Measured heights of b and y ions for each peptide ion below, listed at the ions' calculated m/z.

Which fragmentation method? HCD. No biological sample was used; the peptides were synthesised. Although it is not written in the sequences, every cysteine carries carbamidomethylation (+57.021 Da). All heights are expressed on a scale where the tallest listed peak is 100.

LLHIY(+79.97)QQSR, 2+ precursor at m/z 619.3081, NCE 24
175.119 4 y1
227.175 2 b2
364.234 16 b3
477.318 5 b4
506.224 100 y7^2
518.268 3 y4
562.766 10 y8^2
720.348 2 b5
761.298 18 y5
874.382 19 y6
976.465 1 b7
1011.441 5 y7

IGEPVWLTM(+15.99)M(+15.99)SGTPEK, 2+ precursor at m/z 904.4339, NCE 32
147.113 20 y1
171.113 33 b2
276.155 10 y2
300.155 26 b3
373.208 100 y3
397.208 18 b4
474.256 10 y4
496.277 53 b5
507.218 4 y9^2
531.277 11 y5
618.309 21 y6
656.799 22 y11^2
682.356 22 b6
754.860 35 y13^2
765.345 15 y7
795.440 10 b7
819.381 23 y14^2
912.380 18 y8
1013.428 69 y9
1126.512 54 y10
1312.591 57 y11
1411.660 6 y12
1508.712 10 y13

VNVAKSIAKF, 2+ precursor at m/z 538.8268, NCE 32
166.086 29 y1
214.119 100 b2
294.181 29 y2
313.187 26 b3
365.218 9 y3
382.737 3 y7^2
384.224 9 b4
432.271 10 y8^2
478.302 3 y4
489.293 28 y9^2
565.334 19 y5
693.429 20 y6
712.435 7 b7
764.466 40 y7
783.472 14 b8
863.535 30 y8
977.578 11 y9

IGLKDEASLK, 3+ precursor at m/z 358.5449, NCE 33
147.113 100 y1
171.113 20 b2
260.197 37 y2
347.229 28 y3
395.719 24 y7^2
412.292 3 b4
418.266 19 y4
452.261 5 y8^2
480.772 12 y9^2
527.319 2 b5
547.309 18 y5
662.336 68 y6
790.430 35 y7
814.430 2 b8